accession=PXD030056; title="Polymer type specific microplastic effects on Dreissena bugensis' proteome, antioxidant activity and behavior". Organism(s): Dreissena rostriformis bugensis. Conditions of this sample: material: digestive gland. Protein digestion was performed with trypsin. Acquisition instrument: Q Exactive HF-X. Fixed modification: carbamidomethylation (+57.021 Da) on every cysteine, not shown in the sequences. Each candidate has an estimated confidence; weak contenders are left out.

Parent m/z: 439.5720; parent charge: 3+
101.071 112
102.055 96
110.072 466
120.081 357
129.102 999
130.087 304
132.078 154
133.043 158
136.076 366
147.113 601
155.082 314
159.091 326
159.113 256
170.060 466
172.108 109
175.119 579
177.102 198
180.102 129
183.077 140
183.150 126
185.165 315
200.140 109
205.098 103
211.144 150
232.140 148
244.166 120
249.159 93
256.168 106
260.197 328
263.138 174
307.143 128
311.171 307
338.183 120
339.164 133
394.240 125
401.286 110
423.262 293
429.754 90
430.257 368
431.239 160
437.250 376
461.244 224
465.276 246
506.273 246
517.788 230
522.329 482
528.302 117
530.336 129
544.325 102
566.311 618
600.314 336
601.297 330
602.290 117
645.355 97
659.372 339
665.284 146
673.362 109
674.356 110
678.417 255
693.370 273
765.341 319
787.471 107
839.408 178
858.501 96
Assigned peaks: 102.055 is Imm-E, 133.043 is Imm-C(cam), 175.119 is y1, 394.240 is y6 2+, 401.286 is y3, 429.754 is y7 2+, 465.276 is y8 2+, 530.336 is y4, 659.372 is y5, 787.471 is y6, 858.501 is y7
Leading candidate: NCLAAKEEILR (90%)
Bond coverage: 7 of 10 | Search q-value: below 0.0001 | From protein: K Homology domain-containing protein (DPMN_129122, A0A9D4H8G3) | Residues: 1017-1027 | Precursor neutral mass: 1315.694 Da